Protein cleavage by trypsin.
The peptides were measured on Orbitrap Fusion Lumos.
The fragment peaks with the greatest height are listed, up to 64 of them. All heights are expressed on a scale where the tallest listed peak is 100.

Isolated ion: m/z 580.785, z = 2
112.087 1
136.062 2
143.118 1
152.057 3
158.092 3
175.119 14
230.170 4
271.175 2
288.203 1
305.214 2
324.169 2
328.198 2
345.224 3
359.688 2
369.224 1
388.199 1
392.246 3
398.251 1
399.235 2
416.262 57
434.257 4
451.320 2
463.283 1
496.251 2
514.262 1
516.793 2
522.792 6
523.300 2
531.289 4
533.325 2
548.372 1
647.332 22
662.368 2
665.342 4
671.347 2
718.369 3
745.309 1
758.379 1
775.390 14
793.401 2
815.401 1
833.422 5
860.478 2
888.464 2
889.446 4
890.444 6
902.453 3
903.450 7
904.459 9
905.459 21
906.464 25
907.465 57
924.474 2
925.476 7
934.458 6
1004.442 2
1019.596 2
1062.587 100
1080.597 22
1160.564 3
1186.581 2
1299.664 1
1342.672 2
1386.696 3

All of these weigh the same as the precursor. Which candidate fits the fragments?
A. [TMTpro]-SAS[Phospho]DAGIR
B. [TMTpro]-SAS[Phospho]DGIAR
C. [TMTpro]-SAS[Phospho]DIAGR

[TMTpro]-SAS[Phospho]DAGIR, listed as A. b and y ions matched in the spectrum: 8 for A, 6 for B and 6 for C.

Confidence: 99%
Peak labels: [(175.119, "y1"), (288.203, "y2"), (345.224, "y3"), (416.262, "y4"), (531.289, "y5"), (392.246, "b1"), (463.283, "b2"), (745.309, "b4"), (158.092, "y1-NH3"), (271.175, "y2-NH3"), (328.198, "y3-NH3"), (398.251, "y4-H2O"), (399.235, "y4-NH3"), (514.262, "y5-NH3"), (671.347, "y7-H3PO4"), (647.332, "b4-H3PO4"), (718.369, "b5-H3PO4"), (775.390, "b6-H3PO4"), (1160.564, "precursor"), (112.087, "imm. R-NH3"), (305.214, "intact tag")]